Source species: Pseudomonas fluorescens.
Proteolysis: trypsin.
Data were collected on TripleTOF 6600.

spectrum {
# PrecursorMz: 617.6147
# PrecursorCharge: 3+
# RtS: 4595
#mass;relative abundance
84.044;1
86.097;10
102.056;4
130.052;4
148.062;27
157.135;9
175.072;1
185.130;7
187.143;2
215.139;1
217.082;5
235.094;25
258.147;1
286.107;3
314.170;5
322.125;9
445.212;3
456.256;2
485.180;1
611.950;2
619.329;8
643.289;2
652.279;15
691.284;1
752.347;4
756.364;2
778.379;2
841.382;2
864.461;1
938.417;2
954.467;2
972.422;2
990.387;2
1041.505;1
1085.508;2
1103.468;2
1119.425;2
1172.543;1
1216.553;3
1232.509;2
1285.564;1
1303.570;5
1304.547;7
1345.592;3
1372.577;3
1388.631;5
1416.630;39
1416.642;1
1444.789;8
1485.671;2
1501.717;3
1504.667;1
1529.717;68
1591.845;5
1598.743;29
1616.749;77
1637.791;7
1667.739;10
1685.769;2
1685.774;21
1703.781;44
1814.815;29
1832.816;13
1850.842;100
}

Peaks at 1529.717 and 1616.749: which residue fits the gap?
The difference is 87.032, which corresponds to serine (S), residue mass 87.032.

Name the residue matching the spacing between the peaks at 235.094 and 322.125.
The peaks are 87.031 apart, matching serine (S) with residue mass 87.032.

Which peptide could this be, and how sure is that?
ALEMMDKHTMDLLSSE
Chance of being right: 99%

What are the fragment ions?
[(148.062, "y1"), (235.094, "y2"), (322.125, "y3"), (185.130, "b2"), (314.170, "b3"), (445.212, "b4"), (691.284, "b6"), (1303.570, "b11"), (652.279, "b11²⁺"), (1416.630, "b12"), (1529.717, "b13"), (1616.749, "b14"), (1703.781, "b15"), (130.052, "y1-H2O"), (217.082, "y2-H2O"), (1388.631, "y12-H2O"), (938.417, "b8-H2O"), (756.364, "b13-H2O²⁺"), (1598.743, "b14-H2O"), (1685.769, "b15-H2O"), (157.135, "a2"), (1501.717, "a13"), (611.950, "precursor-NH3³⁺"), (1850.842, "precursor"), (175.072, "internal SS"), (485.180, "internal HTMD"), (84.044, "immonium E-H2O"), (86.097, "immonium L/I"), (102.056, "immonium E")]